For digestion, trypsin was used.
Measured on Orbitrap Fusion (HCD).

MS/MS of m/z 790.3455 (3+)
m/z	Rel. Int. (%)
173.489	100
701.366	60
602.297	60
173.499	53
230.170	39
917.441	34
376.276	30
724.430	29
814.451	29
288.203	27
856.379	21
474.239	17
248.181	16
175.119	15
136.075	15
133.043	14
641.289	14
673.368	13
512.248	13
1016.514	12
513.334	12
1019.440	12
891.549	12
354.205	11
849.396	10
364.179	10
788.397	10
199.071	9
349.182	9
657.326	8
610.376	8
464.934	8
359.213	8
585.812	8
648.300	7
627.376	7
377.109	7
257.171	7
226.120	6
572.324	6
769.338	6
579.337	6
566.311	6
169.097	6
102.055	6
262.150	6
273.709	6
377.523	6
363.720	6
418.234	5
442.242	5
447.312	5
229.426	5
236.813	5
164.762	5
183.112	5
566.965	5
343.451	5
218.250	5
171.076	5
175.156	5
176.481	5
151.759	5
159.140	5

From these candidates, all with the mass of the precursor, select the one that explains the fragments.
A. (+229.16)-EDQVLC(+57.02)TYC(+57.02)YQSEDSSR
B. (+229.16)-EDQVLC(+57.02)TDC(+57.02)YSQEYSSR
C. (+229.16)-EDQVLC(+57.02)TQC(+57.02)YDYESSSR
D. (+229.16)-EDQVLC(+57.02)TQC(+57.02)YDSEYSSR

B ((+229.16)-EDQVLC(+57.02)TDC(+57.02)YSQEYSSR). b and y ions matched: 8 for A, 13 for B, 8 for C and 10 for D.

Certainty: almost certain, 99%
Peak assignments:
m/z 102.055: imm(E)
m/z 133.043: imm(C(cam))
m/z 136.075: imm(Y)
m/z 175.119: y1
m/z 230.170: cleaved tag
m/z 262.150: y2
m/z 349.182: y3
m/z 359.213: b1
m/z 377.109: int(C(+57.02)TD)
m/z 474.239: b2
m/z 512.248: y4
m/z 602.297: b3
m/z 641.289: y5
m/z 673.368: a4
m/z 701.366: b4
m/z 769.338: y6
m/z 814.451: b5
m/z 856.379: y7
m/z 1019.440: y8